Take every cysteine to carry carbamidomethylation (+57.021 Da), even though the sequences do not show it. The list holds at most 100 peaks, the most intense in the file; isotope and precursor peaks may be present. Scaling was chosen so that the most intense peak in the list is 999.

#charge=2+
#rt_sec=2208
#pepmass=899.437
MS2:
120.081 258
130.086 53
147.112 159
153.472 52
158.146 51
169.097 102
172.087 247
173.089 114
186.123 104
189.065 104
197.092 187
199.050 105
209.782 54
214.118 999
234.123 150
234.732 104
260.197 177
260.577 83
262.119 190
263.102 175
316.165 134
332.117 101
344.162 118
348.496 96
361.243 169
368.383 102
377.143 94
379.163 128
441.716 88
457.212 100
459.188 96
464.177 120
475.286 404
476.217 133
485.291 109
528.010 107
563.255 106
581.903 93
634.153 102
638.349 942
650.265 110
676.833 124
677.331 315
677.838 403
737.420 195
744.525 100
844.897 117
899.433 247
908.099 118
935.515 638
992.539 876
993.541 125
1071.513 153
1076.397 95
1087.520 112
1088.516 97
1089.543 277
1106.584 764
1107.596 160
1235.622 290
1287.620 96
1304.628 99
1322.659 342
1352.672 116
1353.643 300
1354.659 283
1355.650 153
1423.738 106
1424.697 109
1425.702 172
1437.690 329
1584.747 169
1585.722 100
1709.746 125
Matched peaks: 147.112 [y1 +K], 260.197 [y2 +L], 361.243 [y3 +T], 475.286 [y4 +N], 638.349 [y5 +Y], 737.420 [y6 +V], 935.515 [y8 +PT], 992.539 [y9 +G], 1106.584 [y10 +N], 1235.622 [y11 +E], 1322.659 [y12 +S], 1437.690 [y13 +D], 1584.747 [y14 +F], 214.118 [b2 +VN], 476.217 [b4 +FD], 130.086 [y1-NH3], 1089.543 [y10-NH3], 197.092 [b2-NH3], 344.162 [b3-NH3], 459.188 [b4-NH3], 186.123 [a2], 899.433 [parent++], 234.123 [int(NF-CO)], 262.119 [int(NF)], 263.102 [int(FD)], 377.143 [int(NFD)], 379.163 [int(YNT)], 464.177 [int(NFDS)], 120.081 [imm. F], 993.541 [y9 isotope], 1107.596 [y10 isotope]
Best candidate: VNFDSENGPTVYNTLK
Assignment confidence: 0.99
Competing matches: n/a
Measured neutral mass: 1796.859 Da; Residues the ladder does not order: V1-N2, P9-T10

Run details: Experimental condition: run type: standard. For these spectra the fragmentation method was HCD. Sample: chemically synthesised peptides.